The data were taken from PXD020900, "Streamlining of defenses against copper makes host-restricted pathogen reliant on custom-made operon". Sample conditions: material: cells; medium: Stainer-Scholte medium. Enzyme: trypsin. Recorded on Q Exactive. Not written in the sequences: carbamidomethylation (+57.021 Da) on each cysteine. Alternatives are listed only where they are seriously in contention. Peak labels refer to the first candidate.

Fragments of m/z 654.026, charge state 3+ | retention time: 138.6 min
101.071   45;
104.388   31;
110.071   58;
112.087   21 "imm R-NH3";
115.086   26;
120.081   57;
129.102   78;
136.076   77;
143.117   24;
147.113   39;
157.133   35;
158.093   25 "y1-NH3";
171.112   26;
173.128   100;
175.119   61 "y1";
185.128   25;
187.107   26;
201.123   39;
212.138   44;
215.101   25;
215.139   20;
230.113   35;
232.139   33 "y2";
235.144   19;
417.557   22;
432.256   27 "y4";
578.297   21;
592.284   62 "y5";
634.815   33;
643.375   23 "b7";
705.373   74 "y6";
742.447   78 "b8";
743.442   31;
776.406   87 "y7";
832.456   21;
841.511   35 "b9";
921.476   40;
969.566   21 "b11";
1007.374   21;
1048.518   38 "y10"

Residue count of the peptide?
The peptide is 20 residues long.

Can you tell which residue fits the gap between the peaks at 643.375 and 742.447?
Observed difference: 99.072. Matching residue: valine (V). Residue mass: 99.068.

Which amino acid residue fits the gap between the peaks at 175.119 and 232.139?
Observed difference: 57.020. Matching residue: glycine (G). Residue mass: 57.021.

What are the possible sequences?
KSVALSGVVAGNTALCTVGR
Certainty: 99%
Not ruled out: none close

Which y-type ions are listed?
y1, y2, y4, y5, y6, y7 and y10.